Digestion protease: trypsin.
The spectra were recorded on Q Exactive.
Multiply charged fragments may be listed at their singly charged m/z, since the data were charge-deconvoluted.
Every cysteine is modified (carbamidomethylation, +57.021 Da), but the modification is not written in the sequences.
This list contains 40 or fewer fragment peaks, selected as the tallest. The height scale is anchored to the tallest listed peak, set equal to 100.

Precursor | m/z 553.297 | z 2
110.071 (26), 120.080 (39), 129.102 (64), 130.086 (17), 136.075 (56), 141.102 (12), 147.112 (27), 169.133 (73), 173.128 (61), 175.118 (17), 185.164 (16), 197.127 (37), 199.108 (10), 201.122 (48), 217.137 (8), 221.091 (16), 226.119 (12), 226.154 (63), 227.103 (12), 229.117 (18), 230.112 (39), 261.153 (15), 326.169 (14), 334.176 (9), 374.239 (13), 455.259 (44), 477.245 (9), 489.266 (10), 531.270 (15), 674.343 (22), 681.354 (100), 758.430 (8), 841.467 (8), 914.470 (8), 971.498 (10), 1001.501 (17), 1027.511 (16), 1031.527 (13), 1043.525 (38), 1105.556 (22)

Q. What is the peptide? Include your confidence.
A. SLM[Oxidation]AEAILNK (secure)

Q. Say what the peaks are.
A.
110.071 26 none
120.080 39 none
129.102 64 y1-H2O
130.086 17 y1-NH3
136.075 56 none
141.102 12 none
147.112 27 y1
169.133 73 none
173.128 61 a2
175.118 17 none
185.164 16 none
197.127 37 none
199.108 10 none
201.122 48 b2
217.137 8 none
221.091 16 none
226.119 12 none
226.154 63 none
227.103 12 none
229.117 18 none
230.112 39 none
261.153 15 y2
326.169 14 none
334.176 9 none
374.239 13 y3
455.259 44 none
477.245 9 none
489.266 10 none
531.270 15 none
674.343 22 none
681.354 100 none
758.430 8 y7
841.467 8 none
914.470 8 none
971.498 10 none
1001.501 17 none
1027.511 16 none
1031.527 13 none
1043.525 38 none
1105.556 22 none

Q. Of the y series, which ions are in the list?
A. y1, y2, y3 and y7.

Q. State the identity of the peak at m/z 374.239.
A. The ion y3 accounts for m/z 374.239: the last 3 residues (LNK), charge 1+.

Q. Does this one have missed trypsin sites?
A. None present.